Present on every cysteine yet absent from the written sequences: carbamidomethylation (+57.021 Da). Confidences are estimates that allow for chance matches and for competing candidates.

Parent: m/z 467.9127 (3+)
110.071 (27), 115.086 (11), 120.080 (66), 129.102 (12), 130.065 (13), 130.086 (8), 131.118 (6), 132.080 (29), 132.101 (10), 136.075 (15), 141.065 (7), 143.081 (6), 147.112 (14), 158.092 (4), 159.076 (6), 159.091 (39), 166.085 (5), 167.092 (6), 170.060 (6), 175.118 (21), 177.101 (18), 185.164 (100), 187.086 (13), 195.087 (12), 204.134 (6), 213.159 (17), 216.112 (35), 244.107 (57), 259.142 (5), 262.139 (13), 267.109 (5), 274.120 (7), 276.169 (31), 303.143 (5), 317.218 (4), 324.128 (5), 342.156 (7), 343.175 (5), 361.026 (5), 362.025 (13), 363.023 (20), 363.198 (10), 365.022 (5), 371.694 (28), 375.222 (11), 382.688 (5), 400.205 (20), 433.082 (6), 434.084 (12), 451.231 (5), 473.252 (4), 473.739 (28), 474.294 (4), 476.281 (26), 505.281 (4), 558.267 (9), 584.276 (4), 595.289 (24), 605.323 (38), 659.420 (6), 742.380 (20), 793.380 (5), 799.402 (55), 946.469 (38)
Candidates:
1. LVGWFGHELSTR (0.99)
Precursor mass error: -2.7 ppm
Bonds covered: 9 of 11
From protein: Kynureninase (KYNU, Q16719)
Position in protein: 302-313
Taxon: Homo sapiens
Precursor neutral mass: 1400.716 Da
Fragment assignments:
175.118: y1 +R
276.169: y2 +T
363.198: y3 +S
476.281: y4 +L
605.323: y5 +E
742.380: y6 +H
371.694: y6++
799.402: y7 +G
400.205: y7++
946.469: y8 +F
473.739: y8++
595.289: y10++ +GW
213.159: b2 +LV
158.092: y1-NH3
259.142: y2-NH3
558.267: y9-NH3++
185.164: a2
167.092: internal-GH-CO
195.087: internal-GH
216.112: internal-GW-CO
244.107: internal-GW
267.109: internal-HE
324.128: internal-GHE
342.156: internal-FGH
343.175: internal-VGW
110.071: imm. H
120.080: imm. F
159.091: imm. W

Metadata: The biological material was derived from Homo sapiens. Experimental condition: run type: fraction series; strain: HCCLM3; material: cells; health: hepatocellular carcinoma; method: Q Exactive, data-dependent LC-MS/MS. Peptide fragmentation: HCD.